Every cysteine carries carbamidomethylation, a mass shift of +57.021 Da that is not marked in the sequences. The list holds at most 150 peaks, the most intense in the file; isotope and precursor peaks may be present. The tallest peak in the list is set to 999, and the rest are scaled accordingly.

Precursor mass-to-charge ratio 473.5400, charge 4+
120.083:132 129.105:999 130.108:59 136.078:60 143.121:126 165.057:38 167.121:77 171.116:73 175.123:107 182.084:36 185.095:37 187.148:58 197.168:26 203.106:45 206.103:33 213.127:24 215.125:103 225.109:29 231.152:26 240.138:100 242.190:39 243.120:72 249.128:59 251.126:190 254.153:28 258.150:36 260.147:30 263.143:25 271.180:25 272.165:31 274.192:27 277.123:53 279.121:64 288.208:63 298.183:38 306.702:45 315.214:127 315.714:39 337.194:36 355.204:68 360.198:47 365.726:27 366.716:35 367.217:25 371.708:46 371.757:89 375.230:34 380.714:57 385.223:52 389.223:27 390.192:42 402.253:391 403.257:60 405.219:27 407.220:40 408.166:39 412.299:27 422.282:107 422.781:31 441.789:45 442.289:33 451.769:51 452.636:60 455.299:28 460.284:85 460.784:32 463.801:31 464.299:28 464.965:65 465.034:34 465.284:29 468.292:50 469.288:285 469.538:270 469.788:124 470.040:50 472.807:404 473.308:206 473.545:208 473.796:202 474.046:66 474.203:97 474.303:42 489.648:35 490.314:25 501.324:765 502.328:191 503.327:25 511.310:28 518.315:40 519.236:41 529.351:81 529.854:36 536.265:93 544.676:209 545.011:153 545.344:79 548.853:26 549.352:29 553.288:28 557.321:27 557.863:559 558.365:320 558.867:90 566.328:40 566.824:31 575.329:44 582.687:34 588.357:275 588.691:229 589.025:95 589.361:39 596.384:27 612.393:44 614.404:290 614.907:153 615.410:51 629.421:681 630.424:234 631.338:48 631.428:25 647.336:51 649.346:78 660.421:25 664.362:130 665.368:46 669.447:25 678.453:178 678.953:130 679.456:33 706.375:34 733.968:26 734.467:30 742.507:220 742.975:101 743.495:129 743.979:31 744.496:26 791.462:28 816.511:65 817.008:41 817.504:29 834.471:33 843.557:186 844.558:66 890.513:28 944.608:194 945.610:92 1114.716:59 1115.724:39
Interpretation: KMFEKLGITTIKVNIR
How sure: 99%
Mods: none
Chemical formula: C86H151N23O22S
Monoisotopic mass: 1890.1125 Da
Error: +9.7 ppm
Explained intensity: 73%
Cleavages seen: 15 of 15
Protein match: Glycine amidinotransferase, mitochondrial (GATM, P50440)
Protein positions: 381-396
Species: Homo sapiens
Precursor neutral mass: 1890.131 Da
Matched peaks:
y1 +R	175.123
y2 +I	288.208
y3 +N	402.253
y4 +V	501.324
y5 +K	629.421
y5++	315.214
y6 +I	742.507
y6++	371.757
y7 +T	843.557
y7++	422.282
y8 +T	944.608
y9++ +I	529.351
y10 +G	1114.716
y10++	557.863
y11++ +L	614.404
y12++ +K	678.453
y12+++	452.636
y13++ +E	742.975
y14++ +F	816.511
y14+++	544.676
y15+++ +M	588.357
b2 +KM	260.147
b3 +F	407.220
b4 +E	536.265
b5 +K	664.362
b6++ +L	389.223
b7 +G	834.471
b10++ +ITT	575.329
y2-NH3	271.180
y3-NH3	385.223
y5-NH3	612.393
y5-NH3++	306.702
y8-H2O++	463.801
y10-H2O++	548.853
y10-NH3++	549.352
y12-H2O++	669.447
y13-H2O++	733.968
y13-NH3++	734.467
b2-NH3	243.120
b3-NH3	390.192
b4-NH3	519.236
b5-NH3	647.336
b6-NH3++	380.714
b10-H2O++	566.328
parent-NH3++++	469.288
parent++++	473.545
int(LG-CO)	143.121
int(LG)	171.116
int(TT-H2O)	185.095
int(TT)	203.106
int(EK-H2O)	240.138
int(KL)	242.190
int(FE-CO)	249.128
int(MF-CO)	251.126
int(GIT-H2O)	254.153
int(EK)	258.150
int(GIT)	272.165
int(FE)	277.123
int(MF)	279.121
int(FEK)	405.219
int(MFE)	408.166
int(KLGI)	412.299
imm F	120.083
y5++ M+1	315.714
y3 M+1	403.257
y7++ M+1	422.781
y8-H2O++ M+1	464.299
parent-NH3++++ M+1	469.538
parent-NH3++++ M+2	469.788
parent-NH3++++ M+3	470.040
parent++++ M+1	473.796
parent++++ M+2	474.046
y4 M+1	502.328
y4 M+2	503.327
y9++ M+1	529.854
y14+++ M+1	545.011
y14+++ M+2	545.344
y10++ M+1	558.365
y10++ M+2	558.867
b10-H2O++ M+1	566.824
y15+++ M+1	588.691
y15+++ M+2	589.025
y15+++ M+3	589.361
y11++ M+1	614.907
y11++ M+2	615.410
y5 M+1	630.424
y5 M+2	631.428
b5 M+1	665.368
y12++ M+1	678.953
y12++ M+2	679.456
y14++ M+1	817.008
y14++ M+2	817.504
y7 M+1	844.558
y8 M+1	945.610
y10 M+1	1115.724

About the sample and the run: Species of origin: Homo sapiens. Fragmentation: HCD.